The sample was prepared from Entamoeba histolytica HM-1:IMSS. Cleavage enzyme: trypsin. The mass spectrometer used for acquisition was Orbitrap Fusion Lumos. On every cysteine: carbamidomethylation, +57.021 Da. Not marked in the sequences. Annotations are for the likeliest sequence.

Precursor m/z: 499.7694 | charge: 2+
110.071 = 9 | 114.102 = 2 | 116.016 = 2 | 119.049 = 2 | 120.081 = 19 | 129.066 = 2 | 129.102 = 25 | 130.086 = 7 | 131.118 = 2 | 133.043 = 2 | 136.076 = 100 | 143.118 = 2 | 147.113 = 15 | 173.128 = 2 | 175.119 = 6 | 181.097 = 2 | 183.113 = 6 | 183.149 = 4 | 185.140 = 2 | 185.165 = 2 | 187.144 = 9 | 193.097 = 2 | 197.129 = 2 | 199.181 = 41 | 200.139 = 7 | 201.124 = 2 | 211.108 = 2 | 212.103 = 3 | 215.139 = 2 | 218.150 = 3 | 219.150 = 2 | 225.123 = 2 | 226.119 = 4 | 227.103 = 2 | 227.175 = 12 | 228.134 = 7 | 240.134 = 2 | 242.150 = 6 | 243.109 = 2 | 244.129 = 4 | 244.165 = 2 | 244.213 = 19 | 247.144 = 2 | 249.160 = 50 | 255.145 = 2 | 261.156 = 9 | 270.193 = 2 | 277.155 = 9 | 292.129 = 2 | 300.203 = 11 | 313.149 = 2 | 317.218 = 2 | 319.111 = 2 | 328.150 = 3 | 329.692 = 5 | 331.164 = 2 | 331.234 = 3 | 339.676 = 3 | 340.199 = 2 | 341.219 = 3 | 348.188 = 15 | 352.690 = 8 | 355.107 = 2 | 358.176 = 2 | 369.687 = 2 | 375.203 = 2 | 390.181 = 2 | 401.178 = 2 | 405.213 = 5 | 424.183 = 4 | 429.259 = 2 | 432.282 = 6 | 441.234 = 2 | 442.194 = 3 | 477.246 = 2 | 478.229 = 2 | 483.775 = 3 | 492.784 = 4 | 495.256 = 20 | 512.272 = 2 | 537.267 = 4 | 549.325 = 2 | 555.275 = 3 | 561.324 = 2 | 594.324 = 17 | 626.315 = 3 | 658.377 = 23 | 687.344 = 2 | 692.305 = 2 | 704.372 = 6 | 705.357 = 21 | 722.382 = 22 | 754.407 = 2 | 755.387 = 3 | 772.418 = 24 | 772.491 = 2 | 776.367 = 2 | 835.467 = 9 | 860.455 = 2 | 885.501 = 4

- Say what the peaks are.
  136.076 (imm Y); 249.160 (a2); 129.102 (y1-H2O); 722.382 (y6); 705.357 (y6-NH3); 495.256 (y4); 120.081 (imm F); 594.324 (y5); 147.113 (y1); 348.188 (y3); 261.156 (y2); 835.467 (y7); 277.155 (b2); 352.690 (y6-H2O(2+)); 200.139 (QV-CO internal); 228.134 (QV internal); 130.086 (y1-NH3); 242.150 (LQ internal); 704.372 (y6-H2O); 405.213 (b3); 244.129 (y2-NH3); 341.219 (LQV internal); 375.203 (QVF internal); 478.229 (y4-NH3); 247.144 (VF internal); 331.164 (y3-NH3); 477.246 (y4-H2O); 219.150 (VF-CO internal)

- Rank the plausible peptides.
  YLQVFSNK
Certainty: 99%

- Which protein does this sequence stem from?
  Protein SCAI (EHI_186790, C4LVP6), residues 417 to 424.